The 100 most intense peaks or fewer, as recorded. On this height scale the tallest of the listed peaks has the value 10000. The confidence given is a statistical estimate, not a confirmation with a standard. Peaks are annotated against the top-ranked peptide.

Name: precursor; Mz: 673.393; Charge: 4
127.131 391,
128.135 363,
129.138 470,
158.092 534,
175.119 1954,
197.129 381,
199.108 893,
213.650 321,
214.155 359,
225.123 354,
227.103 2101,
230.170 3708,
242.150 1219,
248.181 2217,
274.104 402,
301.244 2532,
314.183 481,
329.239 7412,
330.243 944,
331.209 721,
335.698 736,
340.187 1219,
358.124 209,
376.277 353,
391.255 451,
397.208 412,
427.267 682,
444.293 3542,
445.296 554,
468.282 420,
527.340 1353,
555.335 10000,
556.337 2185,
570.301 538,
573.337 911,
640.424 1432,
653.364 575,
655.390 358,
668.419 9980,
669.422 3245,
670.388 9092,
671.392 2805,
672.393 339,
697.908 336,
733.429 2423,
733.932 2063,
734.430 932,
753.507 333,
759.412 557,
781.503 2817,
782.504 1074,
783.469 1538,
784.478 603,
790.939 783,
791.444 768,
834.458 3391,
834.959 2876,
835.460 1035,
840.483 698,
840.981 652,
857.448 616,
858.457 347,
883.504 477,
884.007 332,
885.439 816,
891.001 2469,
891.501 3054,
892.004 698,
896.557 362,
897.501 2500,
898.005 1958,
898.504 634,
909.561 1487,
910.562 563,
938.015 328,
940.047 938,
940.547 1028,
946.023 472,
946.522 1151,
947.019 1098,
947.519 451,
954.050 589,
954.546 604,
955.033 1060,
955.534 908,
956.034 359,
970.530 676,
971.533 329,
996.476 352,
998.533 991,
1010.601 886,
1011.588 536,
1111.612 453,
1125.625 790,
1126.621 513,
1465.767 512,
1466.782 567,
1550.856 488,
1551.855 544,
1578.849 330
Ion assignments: y1+ 175.119 | y3+ 331.209 | y4+ 444.293 | y5+ 573.337 | y6+ 670.388 | y6++ 335.698 | y7+ 783.469 | y8+ 896.557 | y9+ 1010.601 | y10+ 1125.625 | y12++ 697.908 | y13++ 733.429 | y14++ 790.939 | y15++ 834.458 | y16++ 891.001 | y17++ 955.033 | b1+ 329.239 | b3+ 555.335 | b4+ 668.419 | b5+ 781.503 | b6+ 909.561 | b13++ 840.483 | b14++ 897.501 | b15++ 954.050 | y1-NH3+ 158.092 | y3-NH3+ 314.183 | y4-NH3+ 427.267 | y6-NH3+ 653.364 | y17-H2O++ 946.023 | y17-NH3++ 946.522 | a1+ 301.244 | a3+ 527.340 | a4+ 640.424 | a5+ 753.507 | PE-CO internal 199.108 | LQ-CO internal 214.155 | PE internal 227.103 | LQ internal 242.150 | SDA internal 274.104 | PEI internal 340.187 | PELG internal 397.208 | intact tag 230.170 | reporter 127.131 | reporter 128.135 | reporter 129.138 | b1+ iso1 330.243 | y4+ iso1 445.296 | b3+ iso1 556.337 | b4+ iso1 669.422 | y6+ iso1 671.392 | y6+ iso2 672.393 | y13++ iso1 733.932 | y13++ iso2 734.430 | b5+ iso1 782.504 | y7+ iso1 784.478 | y14++ iso1 791.444 | y15++ iso1 834.959 | y15++ iso2 835.460 | b13++ iso1 840.981 | y16++ iso1 891.501 | y16++ iso2 892.004 | b14++ iso1 898.005 | b14++ iso2 898.504 | b6+ iso1 910.562 | y17-NH3++ iso1 947.019 | y17-NH3++ iso2 947.519 | b15++ iso1 954.546 | y17++ iso1 955.534 | y17++ iso2 956.034 | y10+ iso1 1126.621
Leading candidate: (tmt)-VPEILQLSDALRDNILPELGVR as its M+1 isotope
Confidence: almost certain, 99%
Modifications: a TMT 6/10/11-plex tag on the N-terminus
Theoretical neutral mass: 2688.5377 Da
Matched intensity: 88%
Bond coverage: 18 of 21
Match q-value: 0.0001
Protein's organism: Homo sapiens
Measured neutral mass: 2689.543 Da (M+1 peak)

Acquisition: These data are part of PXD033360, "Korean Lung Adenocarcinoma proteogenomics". Sampled organism(s): Homo sapiens. The sample: material: lung tissue; clinical group: never-smoker lung adenocarcinoma without EGFR or ALK alteration; extract: tryptic peptides, high-pH reversed-phase fraction, global proteome; fraction: 19. Proteolysis was carried out with trypsin. These are HCD spectra acquired on Q Exactive.